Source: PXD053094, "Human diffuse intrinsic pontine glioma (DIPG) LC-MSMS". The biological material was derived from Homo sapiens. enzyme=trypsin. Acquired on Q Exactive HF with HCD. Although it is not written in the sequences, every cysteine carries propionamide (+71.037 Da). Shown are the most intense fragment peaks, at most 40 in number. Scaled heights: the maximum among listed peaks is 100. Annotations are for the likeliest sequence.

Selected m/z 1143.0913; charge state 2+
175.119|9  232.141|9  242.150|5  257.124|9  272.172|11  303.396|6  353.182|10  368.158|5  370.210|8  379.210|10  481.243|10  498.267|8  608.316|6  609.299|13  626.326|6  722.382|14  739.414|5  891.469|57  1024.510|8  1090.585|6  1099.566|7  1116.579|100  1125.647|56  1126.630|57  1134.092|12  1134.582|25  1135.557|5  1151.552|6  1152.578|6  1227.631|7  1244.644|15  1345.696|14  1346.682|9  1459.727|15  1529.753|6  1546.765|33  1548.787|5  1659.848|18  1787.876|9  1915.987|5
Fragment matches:
175.119	y1
232.141	y2
379.210	y3
891.469	y8
1116.579	y10
1244.644	y11
1345.696	y12
1459.727	y13
1546.765	y14
1659.848	y15
1915.987	y17
242.150	b2
370.210	b3
498.267	b4
626.326	b5
739.414	b6
1099.566	y10-NH3
1529.753	y14-NH3
353.182	b3-NH3
481.243	b4-NH3
608.316	b5-H2O
609.299	b5-NH3
722.382	b6-NH3
1024.510	b9-NH3
1152.578	b10-NH3
1134.092	precursor-H2O++
1134.582	precursor-NH3++
257.124	int(QQ)
Peptide call: QLQQQLSNTQPQPSTNIFGR
Certainty: 0.99
Other candidates: none in contention
Mods: none
Chemical formula: C97H157N31O33
Monoisotopic mass: 2284.1560 Da
Bonds covered: 13 of 19
Protein match: Mediator of RNA polymerase II transcription subunit 12 (MED12, Q93074)
Taxon: Homo sapiens
Observed mass: 2284.168 Da
Order not fixed by the main ion series: Q1-L2, P11-Q12, P13-I17